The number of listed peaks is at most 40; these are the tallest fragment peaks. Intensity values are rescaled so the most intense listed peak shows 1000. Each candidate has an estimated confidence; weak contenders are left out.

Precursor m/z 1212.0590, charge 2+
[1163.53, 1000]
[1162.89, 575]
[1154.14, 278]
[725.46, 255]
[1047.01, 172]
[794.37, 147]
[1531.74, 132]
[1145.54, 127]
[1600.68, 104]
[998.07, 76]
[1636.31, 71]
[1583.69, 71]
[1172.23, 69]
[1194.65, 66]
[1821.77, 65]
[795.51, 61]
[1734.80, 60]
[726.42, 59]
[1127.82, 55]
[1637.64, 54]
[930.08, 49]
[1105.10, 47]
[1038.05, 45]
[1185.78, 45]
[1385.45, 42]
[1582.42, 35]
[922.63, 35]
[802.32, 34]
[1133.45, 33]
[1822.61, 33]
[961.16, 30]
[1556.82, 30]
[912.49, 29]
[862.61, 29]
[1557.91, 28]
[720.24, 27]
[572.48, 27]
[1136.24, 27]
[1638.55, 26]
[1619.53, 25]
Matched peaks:
y7	725.46
y15	1637.64
y16	1734.80
y17	1821.77
y18^2	961.16
y20^2	1047.01
b15	1531.74
y8-98	794.37
y9-98	922.63
y17-98^2	862.61
y20-98^2	998.07
y20-18^2	1038.05
b10-18	912.49
b14-18	1385.45
b16-98	1600.68
precursor-98^2	1163.53
y7 13C	726.42
y8-98 13C	795.51
y15 13C	1638.55
y17 13C	1822.61
Peptide call: SQDATVSPGSEQSEKS(+79.97)PGPIVSR
Match probability: 0.75
Alternatives: SQDATVSPGS(+79.97)EQSEKSPGPIVSR (0.05)

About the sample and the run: This one is from Mus musculus. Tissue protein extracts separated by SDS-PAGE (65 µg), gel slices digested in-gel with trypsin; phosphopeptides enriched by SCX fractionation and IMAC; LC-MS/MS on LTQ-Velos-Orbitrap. Recorded for this sample: run type: fraction series; material: testis; extract: phosphopeptides, SCX-IMAC enrichment; fraction: 7. Protein cleavage by trypsin. Precursors were fragmented using CID. Fragment m/z values are accurate only to about 0.5.